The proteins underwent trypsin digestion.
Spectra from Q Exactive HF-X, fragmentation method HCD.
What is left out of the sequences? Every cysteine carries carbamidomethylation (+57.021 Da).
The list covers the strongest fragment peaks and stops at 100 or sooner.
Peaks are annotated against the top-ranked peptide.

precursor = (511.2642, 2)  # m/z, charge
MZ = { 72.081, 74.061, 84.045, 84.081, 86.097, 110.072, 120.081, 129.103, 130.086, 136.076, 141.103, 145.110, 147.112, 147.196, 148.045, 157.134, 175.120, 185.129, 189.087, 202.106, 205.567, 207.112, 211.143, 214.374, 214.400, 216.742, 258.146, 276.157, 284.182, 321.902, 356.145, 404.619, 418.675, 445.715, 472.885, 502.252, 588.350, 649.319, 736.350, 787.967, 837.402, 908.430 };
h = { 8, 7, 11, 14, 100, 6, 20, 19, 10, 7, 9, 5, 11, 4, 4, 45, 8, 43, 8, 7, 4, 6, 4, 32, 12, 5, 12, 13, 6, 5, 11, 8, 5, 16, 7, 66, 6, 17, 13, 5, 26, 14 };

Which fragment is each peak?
{"y1 +K": 147.11, "y2 +E": 276.16, "y4 +PE": 502.25, "y5 +F": 649.32, "y6 +S": 736.35, "y7 +T": 837.40, "y8 +A": 908.43, "b2 +LA": 185.13, "y1-H2O": 129.10, "y1-NH3": 130.09, "y2-H2O": 258.15, "y8-H2O(2+)": 445.72, "a2": 157.13, "int. TS": 189.09, "int. PEE": 356.15, "Imm-T": 74.06, "Imm-E-H2O": 84.05, "Imm-K-NH3": 84.08, "Imm-L/I": 86.10, "Imm-F": 120.08}

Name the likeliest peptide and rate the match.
{"LATSFPEEK": "99%"}

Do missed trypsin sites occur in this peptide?
No, none.